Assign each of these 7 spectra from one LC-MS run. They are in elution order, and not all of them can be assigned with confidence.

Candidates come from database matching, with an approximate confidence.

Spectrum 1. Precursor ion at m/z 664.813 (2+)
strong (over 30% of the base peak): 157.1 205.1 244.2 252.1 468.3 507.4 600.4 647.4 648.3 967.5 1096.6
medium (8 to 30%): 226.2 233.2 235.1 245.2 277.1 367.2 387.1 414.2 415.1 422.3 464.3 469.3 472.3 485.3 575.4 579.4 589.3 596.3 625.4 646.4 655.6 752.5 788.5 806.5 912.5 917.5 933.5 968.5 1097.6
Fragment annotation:
226.2: y2-H2O
235.1: b2-NH3
244.2: y2
252.1: b2
387.1: a3
422.3: y8++
468.3: b4-H2O
472.3: y4
596.3: b5-H2O
655.6: p-H2O++
Ranked matches:
#1 NHYAQAN[+0.9840]GIDPK (prob. 45%)

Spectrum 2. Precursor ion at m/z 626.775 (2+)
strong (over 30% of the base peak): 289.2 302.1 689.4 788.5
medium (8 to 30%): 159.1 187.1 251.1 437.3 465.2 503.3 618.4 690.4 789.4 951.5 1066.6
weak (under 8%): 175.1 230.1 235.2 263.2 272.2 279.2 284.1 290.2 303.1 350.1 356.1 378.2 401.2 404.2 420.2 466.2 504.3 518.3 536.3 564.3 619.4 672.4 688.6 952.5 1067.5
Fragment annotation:
159.1: a2
175.1: y1
187.1: b2
272.2: y2-NH3
284.1: b3-H2O
289.2: y2
302.1: b3
404.2: y3
437.3: a4
465.2: b4
466.2: b4 13C
503.3: y4
504.3: y4 13C
536.3: a5
564.3: b5
618.4: y5
619.4: y5 13C
672.4: y6-NH3
689.4: y6
690.4: y6 13C
788.5: y7
789.4: y7 13C
951.5: y8
952.5: y8 13C
1066.6: y9
1067.5: y9 13C
Ranked matches:
#1 DADYVADVN[+0.9840]NR (prob. 85%)
#2 DADYVADVNN[+0.9840]R (prob. 15%)
Positional isomers that this scan does not fully resolve.
Modified residues: deamidation on N9; Bonds covered: 9 of 10; Stretches of unproven order: D1-A2

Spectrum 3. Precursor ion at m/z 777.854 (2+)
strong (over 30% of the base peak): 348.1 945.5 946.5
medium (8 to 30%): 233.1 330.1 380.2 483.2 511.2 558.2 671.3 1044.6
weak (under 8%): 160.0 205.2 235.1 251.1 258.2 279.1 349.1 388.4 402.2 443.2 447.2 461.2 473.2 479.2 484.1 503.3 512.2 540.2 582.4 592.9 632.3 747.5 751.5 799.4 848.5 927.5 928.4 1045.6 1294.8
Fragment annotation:
205.2: a2
233.1: b2
258.2: y2-NH3
330.1: b3-H2O
348.1: b3
388.4: y3
473.2: y8++
483.2: a4
503.3: y4
511.2: b4
512.2: b4 13C
582.4: a5
632.3: y5
848.5: y7
927.5: y8-H2O
945.5: y8
946.5: y8 13C
1044.6: y9
1045.6: y9 13C
Ranked matches:
#1 MTDYVPTDEDLQK (prob. 99%)
Modified residues: none; Bonds covered: 8 of 12; Stretches of unproven order: M1-T2, T7-D8, L11-K13

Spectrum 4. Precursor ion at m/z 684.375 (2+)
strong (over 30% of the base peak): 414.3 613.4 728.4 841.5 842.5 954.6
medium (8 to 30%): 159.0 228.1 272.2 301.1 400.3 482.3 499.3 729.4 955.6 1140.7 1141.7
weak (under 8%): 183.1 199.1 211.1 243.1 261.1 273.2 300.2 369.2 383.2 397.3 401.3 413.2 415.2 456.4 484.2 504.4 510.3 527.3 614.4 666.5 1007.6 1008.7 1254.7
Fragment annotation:
159.0: Imm-W
211.1: b2-NH3
228.1: b2
383.2: y4-NH3
397.3: b3-NH3
400.3: y4
401.3: y4 13C
414.3: b3
415.2: b3 13C
482.3: y5-NH3
499.3: y5
510.3: b4-NH3
527.3: b4
613.4: y6
614.4: y6 13C
728.4: y7
729.4: y7 13C
841.5: y8
842.5: y8 13C
954.6: y9
955.6: y9 13C
1140.7: y10
1141.7: y10 13C
1254.7: y11
Ranked matches:
#1 INWILN[+0.9840]NVPGAR (prob. 65%)
#2 INWILNN[+0.9840]VPGAR (prob. 35%)
Positional isomers that this scan does not fully resolve.

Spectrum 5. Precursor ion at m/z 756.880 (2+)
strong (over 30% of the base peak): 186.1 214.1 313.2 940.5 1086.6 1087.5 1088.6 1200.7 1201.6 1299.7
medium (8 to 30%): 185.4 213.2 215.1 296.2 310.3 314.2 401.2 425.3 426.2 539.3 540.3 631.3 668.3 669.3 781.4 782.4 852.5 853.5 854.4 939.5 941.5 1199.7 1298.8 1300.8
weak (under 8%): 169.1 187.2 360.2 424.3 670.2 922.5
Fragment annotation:
186.1: a2
214.1: b2
296.2: b3-NH3
310.3: y2
313.2: b3
425.3: y3
426.2: b4
540.3: y4
669.3: y5
670.2: y5 13C
782.4: y6
853.5: y7
854.4: y7 13C
922.5: y8-H2O
940.5: y8
941.5: y8 13C
1087.5: y9
1200.7: y10
1201.6: y10 13C
1299.7: y11
1300.8: y11 13C
Ranked matches:
#1 NVVLFSAIEDN[+0.9840]YK (prob. 95%)
Modified residues: deamidation on N11; Bonds covered: 10 of 12; Stretches of unproven order: N1-V2, Y12-K13

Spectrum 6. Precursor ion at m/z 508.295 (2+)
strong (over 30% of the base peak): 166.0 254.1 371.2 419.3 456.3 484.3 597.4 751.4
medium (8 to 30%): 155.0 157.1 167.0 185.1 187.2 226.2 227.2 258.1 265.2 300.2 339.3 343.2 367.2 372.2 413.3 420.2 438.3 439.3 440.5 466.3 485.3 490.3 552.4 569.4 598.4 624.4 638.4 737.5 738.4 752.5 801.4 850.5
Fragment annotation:
157.1: a2
166.0: y1
185.1: b2
265.2: y2
343.2: a4
371.2: b4
372.2: b4 13C
419.3: y4
420.2: y4 13C
466.3: b5-H2O
484.3: b5
485.3: b5 13C
569.4: a6
597.4: b6
598.4: b6 13C
751.4: b8
752.5: b8 13C
850.5: b9
Ranked matches:
#1 IAGELLPGVF (prob. 99%)
Modified residues: none; Bonds covered: 6 of 9; Stretches of unproven order: I1-A2, G3-E4, P7-G8

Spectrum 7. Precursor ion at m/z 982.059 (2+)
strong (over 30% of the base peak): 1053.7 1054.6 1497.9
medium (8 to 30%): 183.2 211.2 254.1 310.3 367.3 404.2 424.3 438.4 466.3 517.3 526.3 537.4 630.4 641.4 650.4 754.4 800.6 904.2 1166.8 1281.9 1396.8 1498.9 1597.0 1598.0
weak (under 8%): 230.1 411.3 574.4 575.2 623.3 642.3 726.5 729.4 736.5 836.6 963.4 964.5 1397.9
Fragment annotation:
254.1: b3
367.3: b4
404.2: y4
438.4: a5
466.3: b5
517.3: y5
630.4: y6
641.4: y13++
729.4: y7
800.6: y8
904.2: y18++
1053.7: y11
1054.6: y11 13C
1166.8: y12
1281.9: y13
1396.8: y14
1397.9: y14 13C
1497.9: y15
1498.9: y15 13C
1597.0: y16
1598.0: y16 13C
Ranked matches:
#1 GVPLVTDDIPGVAVIIGEAK (prob. 99%)
Modified residues: none; Bonds covered: 13 of 19; Stretches of unproven order: G1-V2, P10-V12, G17-K20

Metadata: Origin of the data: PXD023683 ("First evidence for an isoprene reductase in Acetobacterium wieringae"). An anaerobic enrichment culture dominated by Acetobacterium wieringae (with a minor Comamonas sp.) was grown on H2/bicarbonate with or without isoprene to find proteins involved in isoprene reduction to methylbutene. Label-free comparative metaproteomics of replicate cultures from both conditions was combined with metagenome-assembled genomes. Conditions of this sample: organism: enrichment culture (Acetobacterium wieringae and Comamonas sp.); material: cells; medium: H2/bicarbonate minimal medium; treatment: no isoprene; time: 10 days. Enzyme: trypsin. Data were collected with HCD fragmentation on Orbitrap Fusion Lumos. Fragment tolerance: 0.5 m/z.